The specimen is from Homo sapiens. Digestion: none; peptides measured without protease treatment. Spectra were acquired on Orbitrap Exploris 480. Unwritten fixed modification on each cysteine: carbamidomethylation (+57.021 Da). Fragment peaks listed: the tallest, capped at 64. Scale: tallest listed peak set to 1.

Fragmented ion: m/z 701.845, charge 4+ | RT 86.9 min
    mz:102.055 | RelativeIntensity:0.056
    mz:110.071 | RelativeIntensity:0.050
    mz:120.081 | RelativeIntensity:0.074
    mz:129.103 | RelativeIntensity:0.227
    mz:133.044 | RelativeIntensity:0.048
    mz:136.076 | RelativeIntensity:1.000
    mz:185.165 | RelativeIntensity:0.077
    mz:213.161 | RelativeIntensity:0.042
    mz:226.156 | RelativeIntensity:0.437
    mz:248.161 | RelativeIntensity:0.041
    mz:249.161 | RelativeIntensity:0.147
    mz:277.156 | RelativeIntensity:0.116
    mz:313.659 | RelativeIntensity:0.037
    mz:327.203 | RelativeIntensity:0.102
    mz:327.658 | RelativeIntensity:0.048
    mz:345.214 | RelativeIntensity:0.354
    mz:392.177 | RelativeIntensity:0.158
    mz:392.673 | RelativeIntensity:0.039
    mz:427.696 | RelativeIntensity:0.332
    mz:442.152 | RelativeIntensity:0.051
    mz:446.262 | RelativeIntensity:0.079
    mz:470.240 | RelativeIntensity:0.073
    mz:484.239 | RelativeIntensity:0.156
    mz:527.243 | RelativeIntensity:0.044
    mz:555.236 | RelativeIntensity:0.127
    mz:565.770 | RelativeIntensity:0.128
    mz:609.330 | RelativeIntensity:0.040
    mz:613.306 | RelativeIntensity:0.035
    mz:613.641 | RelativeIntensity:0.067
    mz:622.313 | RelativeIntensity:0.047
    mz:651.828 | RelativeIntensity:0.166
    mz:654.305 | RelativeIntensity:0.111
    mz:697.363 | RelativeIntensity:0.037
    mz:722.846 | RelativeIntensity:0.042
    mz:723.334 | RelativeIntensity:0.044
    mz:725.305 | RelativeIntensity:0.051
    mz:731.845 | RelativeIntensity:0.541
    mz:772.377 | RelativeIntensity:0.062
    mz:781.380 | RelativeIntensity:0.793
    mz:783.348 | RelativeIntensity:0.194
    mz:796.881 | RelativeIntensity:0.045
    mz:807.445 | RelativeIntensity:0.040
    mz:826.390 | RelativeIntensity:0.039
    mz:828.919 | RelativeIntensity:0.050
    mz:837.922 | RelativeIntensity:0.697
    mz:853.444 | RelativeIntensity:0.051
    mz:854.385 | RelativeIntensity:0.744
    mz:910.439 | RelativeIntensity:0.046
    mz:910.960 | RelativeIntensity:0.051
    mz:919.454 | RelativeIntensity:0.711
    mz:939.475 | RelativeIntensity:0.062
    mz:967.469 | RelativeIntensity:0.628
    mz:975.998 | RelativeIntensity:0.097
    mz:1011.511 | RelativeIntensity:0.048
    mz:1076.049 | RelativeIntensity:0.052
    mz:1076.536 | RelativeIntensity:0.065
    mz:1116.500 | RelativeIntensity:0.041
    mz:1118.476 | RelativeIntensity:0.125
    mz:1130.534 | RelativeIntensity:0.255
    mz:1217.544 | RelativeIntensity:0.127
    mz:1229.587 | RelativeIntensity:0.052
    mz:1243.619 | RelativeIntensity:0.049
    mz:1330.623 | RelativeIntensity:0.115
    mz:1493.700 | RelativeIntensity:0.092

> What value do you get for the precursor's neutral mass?
2803.351 Da; that is (m/z − 1.00728) times 4.

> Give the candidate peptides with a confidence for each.
1. CGSHLVEALYLVCGERGFFYTPKT [0.99]

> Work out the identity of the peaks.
{"248.16": "y2", "345.21": "y3", "446.26": "y4", "609.33": "y5", "651.83": "y11 2+", "731.85": "y12 2+", "781.38": "y13 2+", "837.92": "y14 2+", "919.45": "y15 2+", "613.31": "y15 3+", "976.00": "y16 2+", "1011.51": "y17 2+", "442.15": "b4", "555.24": "b5", "654.31": "b6", "327.66": "b6 2+", "783.35": "b7", "392.18": "b7 2+", "854.39": "b8", "427.70": "b8 2+", "967.47": "b9", "484.24": "b9 2+", "1130.53": "b10", "565.77": "b10 2+", "1243.62": "b11", "622.31": "b11 2+", "102.06": "y1-H2O", "327.20": "y3-H2O", "722.85": "y12-H2O 2+", "723.33": "y12-NH3 2+", "772.38": "y13-H2O 2+", "828.92": "y14-H2O 2+", "133.04": "a1", "527.24": "a5", "826.39": "a8", "939.48": "a9", "185.17": "internal LV-CO", "213.16": "internal LV", "226.16": "internal PK", "249.16": "internal LY-CO", "277.16": "internal LY", "110.07": "immonium H", "120.08": "immonium F", "136.08": "immonium Y", "613.64": "y15 3+ isotope"}

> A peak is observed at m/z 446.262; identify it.
The m/z 446.262 peak is y4, meaning the last 4 residues (TPKT), charge 1+.

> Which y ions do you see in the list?
y2, y3, y4, y5, y11, y12, y13, y14, y15, y16 and y17.

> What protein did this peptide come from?
Insulin, isoform 2 (INS-IGF2, F8WCM5), residues 31 to 54 (other genes whose proteins hold it: 1).